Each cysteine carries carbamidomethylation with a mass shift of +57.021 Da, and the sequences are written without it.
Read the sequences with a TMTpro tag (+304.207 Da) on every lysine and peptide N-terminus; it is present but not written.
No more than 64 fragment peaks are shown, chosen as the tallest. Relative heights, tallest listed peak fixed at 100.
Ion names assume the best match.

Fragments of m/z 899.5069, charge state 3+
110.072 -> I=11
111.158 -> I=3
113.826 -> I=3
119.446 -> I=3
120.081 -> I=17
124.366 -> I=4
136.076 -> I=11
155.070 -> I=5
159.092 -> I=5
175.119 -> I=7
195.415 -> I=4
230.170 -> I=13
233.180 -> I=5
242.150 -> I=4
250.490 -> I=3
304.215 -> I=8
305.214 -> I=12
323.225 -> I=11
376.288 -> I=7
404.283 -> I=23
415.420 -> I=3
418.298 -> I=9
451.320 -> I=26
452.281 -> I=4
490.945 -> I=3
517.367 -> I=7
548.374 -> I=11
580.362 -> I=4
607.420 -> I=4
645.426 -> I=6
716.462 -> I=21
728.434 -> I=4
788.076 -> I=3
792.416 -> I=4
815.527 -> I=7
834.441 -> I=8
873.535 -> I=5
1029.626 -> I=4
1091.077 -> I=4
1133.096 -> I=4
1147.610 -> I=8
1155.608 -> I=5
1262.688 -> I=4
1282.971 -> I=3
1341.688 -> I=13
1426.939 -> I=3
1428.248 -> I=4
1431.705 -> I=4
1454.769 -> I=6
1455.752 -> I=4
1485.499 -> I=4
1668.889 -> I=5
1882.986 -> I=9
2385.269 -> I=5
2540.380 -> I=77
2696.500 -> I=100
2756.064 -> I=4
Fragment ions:
ion	m/z
y1	451.320
y2	607.420
y2^2	304.215
y7	1155.608
y8	1341.688
y9	1454.769
y11^2	834.441
b1	404.283
b2	517.367
b3	645.426
b4	716.462
b5	815.527
b7	1029.626
a1	376.288
precursor	2696.500
immonium W	159.092
intact tag	305.214
y9 isotope	1455.752
Sequences that fit:
1) VIQAVVDNVLWQMSSDRK (confident, 99%)
Modifications: only the fixed ones
Calculated mass: 2695.4977 Da
Mass error: +0.5 ppm
Explained intensity: 48%
Backbone bonds with an ion: 11 of 17
Measured neutral mass: 2695.499 Da

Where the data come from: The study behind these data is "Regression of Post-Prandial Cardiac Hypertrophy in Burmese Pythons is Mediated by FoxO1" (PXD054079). Taxon: Python bivittatus. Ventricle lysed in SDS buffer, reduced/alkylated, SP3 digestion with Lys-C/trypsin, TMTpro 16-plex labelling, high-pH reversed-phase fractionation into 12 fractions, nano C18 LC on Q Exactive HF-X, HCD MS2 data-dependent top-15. Sample details: material: heart ventricle tissue; mixed: pooled feeding timepoints (TMT multiplex). Digestion of the proteins employed trypsin. The experiment used Q Exactive HF-X as its mass spectrometer. Multiply charged fragments may be listed at their singly charged m/z, since the data were charge-deconvoluted.